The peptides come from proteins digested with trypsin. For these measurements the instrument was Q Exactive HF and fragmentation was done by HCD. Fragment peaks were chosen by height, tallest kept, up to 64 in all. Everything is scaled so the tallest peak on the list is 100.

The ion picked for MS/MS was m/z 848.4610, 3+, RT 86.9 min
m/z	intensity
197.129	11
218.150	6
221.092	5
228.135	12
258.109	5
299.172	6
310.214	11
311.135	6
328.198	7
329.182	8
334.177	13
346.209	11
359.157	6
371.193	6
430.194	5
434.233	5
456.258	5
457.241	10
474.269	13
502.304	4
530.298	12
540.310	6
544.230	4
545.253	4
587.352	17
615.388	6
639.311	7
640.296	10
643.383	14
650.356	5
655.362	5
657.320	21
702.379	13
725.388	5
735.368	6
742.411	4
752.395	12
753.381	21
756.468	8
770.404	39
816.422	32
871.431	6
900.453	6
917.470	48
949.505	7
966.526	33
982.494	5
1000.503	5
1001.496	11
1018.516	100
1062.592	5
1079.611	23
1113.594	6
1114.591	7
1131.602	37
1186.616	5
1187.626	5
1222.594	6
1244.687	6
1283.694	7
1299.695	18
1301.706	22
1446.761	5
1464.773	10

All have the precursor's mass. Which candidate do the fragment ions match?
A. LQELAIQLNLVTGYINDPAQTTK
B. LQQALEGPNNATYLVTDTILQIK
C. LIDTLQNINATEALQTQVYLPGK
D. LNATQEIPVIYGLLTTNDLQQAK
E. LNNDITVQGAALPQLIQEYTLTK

Option D, LNATQEIPVIYGLLTTNDLQQAK.

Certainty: secure, 99%
Assigned peaks: int. PV (197.129); y2 (218.150); int. YG (221.092); b2 (228.135); int. QE (258.109); b3 (299.172); int. IPV (310.214); y3-H2O (328.198); y3-NH3 (329.182); int. IYG (334.177); y3 (346.209); int. TQE (359.157); int. QEI (371.193); int. ATQE (430.194); y4-H2O (456.258); y4-NH3 (457.241); y4 (474.269); int. PVIYG (530.298); y5 (587.352); b6-H2O (639.311); b6-NH3 (640.296); int. PVIYGL (643.383); b6 (657.320); y6 (702.379); a7 (742.411); b7-H2O (752.395); b7-NH3 (753.381); b7 (770.404); y7 (816.422); y8 (917.470); b9-NH3 (949.505); b9 (966.526); y9-H2O (1000.503); y9-NH3 (1001.496); y9 (1018.516); b10-NH3 (1062.592); b10 (1079.611); y10-H2O (1113.594); y10-H2O M+1 (1114.591); y10 (1131.602); y11 (1244.687); y12-H2O (1283.694); b12 (1299.695); y12 (1301.706); y13-H2O (1446.761); y13 (1464.773)